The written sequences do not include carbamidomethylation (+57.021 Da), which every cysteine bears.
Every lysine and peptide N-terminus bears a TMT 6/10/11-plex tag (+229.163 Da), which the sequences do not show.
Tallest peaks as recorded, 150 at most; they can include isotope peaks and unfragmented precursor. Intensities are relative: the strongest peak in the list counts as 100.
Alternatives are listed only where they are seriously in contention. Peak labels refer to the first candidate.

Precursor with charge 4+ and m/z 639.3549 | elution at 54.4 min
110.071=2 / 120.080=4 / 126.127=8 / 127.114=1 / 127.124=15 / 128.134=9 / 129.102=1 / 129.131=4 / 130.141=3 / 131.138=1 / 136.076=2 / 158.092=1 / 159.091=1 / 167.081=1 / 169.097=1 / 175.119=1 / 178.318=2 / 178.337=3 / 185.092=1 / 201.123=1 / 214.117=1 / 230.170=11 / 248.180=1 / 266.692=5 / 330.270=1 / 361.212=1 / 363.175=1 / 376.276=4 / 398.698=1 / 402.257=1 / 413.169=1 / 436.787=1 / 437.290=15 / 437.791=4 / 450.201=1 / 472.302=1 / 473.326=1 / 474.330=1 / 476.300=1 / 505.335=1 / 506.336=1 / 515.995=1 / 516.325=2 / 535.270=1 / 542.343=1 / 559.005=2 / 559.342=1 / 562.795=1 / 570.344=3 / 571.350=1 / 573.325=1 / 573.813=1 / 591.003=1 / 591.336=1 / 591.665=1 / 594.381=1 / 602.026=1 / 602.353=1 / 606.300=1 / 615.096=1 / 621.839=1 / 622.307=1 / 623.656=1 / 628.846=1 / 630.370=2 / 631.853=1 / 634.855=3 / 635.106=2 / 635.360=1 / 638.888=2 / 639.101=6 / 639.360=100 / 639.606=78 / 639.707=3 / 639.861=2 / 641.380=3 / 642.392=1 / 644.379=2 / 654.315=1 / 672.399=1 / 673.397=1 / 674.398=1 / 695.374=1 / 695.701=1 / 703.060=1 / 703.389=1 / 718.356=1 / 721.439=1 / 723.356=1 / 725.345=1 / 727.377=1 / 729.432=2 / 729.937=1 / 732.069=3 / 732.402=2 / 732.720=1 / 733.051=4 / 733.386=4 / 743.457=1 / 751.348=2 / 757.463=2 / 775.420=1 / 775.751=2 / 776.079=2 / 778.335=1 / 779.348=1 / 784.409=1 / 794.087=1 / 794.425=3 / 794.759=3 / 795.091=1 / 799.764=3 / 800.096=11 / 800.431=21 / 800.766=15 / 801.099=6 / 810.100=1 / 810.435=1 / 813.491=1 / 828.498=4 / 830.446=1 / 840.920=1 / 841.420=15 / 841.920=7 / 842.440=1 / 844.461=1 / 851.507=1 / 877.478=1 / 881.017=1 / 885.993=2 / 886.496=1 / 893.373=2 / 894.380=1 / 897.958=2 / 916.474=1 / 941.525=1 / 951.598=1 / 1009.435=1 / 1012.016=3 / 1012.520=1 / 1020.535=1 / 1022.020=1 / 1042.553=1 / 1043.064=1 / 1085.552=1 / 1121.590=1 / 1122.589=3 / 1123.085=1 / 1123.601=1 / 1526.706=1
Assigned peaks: tag reporter = 126.127; tag reporter = 127.124; tag reporter = 128.134; tag reporter = 129.131; tag reporter = 130.141; tag reporter = 131.138; tag ion = 230.170; y2 2+ = 266.692; b1 = 361.212; y1 = 376.276; y5 2+ = 437.290; y5 2+ isotope = 437.791; y9 3+ = 515.995; y9 3+ isotope = 516.325; b3 = 535.270; y7-H2O 2+ = 542.343; y10 3+ = 559.005; y10 3+ isotope = 559.342; y11 3+ = 602.026; b4 = 622.307; y3-NH3 = 630.370; precursor-H2O 4+ = 634.855; precursor-H2O 4+ isotope = 635.106; precursor-H2O 4+ 2nd isotope = 635.360; precursor 4+ = 639.360; precursor 4+ isotope = 639.606; precursor 4+ 2nd isotope = 639.861; y14 3+ = 703.060; y14 3+ isotope = 703.389; b9-H2O 2+ = 718.356; a5 = 723.356; y15 3+ = 732.069; y15 3+ isotope = 732.402; y4-NH3 = 743.457; b5 = 751.348; b11 2+ = 841.420; b11 2+ isotope = 841.920; b12 2+ = 897.958; b7 = 1009.435; b14 2+ = 1012.016; b14 2+ isotope = 1012.520
Proposed peptide: MSSSEEESKIDLLDRK - 0.99
PTMs: only the fixed ones | Formula: C100[13C]12H191N24[15N]3O37S | Calculated monoisotopic mass: 2553.3929 Da | Precursor error: -0.9 ppm | Share of listed intensity explained: 62% | Cleavages seen: 11 of 15 | Measured neutral mass: 2553.390 Da

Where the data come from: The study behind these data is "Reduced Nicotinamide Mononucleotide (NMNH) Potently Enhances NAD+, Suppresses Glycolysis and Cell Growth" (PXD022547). The origin of the sample is Homo sapiens. The sample: material: cultured cells. Digest: trypsin. Acquired on Orbitrap Fusion Lumos with HCD.